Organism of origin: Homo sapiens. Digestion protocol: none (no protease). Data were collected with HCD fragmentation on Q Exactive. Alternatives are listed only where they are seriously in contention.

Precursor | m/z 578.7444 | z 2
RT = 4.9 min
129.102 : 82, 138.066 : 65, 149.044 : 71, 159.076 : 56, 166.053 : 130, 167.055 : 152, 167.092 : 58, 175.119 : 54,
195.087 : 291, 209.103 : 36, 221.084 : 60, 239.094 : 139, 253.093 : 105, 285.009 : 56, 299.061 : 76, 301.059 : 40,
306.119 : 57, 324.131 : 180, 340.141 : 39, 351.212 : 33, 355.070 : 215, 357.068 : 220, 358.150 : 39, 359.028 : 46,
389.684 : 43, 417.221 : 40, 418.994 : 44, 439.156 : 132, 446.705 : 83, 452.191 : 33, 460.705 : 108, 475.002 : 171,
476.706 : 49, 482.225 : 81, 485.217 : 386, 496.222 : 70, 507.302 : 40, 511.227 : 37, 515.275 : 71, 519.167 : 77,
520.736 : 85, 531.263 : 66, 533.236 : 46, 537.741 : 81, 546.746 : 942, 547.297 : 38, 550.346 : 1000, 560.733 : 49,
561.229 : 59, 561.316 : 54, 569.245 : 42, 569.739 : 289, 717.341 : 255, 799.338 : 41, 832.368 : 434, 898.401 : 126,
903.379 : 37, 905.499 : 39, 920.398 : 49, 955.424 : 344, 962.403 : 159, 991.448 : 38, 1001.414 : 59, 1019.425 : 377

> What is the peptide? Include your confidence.
HGYERYNAM[+15.9949]
Reliability: firm

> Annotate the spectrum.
[(166.053, "y(1)"), (799.338, "y(6)"), (962.403, "y(7)"), (1019.425, "y(8)"), (195.087, "b(2)"), (358.150, "b(3)"), (920.398, "b(7)"), (460.705, "b(7)^2"), (496.222, "b(8)^2"), (898.401, "y(7)-CH4SO"), (955.424, "y(8)-CH4SO"), (1001.414, "y(8)-H2O"), (340.141, "b(3)-H2O"), (903.379, "b(7)-NH3"), (452.191, "b(7)-NH3^2"), (167.092, "a(2)"), (546.746, "prec-CH4SO^2"), (569.739, "prec-H2O^2")]

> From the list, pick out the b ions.
b2, b3, b7 and b8.

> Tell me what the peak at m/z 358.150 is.
The annotation at m/z 358.150 is b(3), which stands for the first 3 residues (HGY), charge 1+.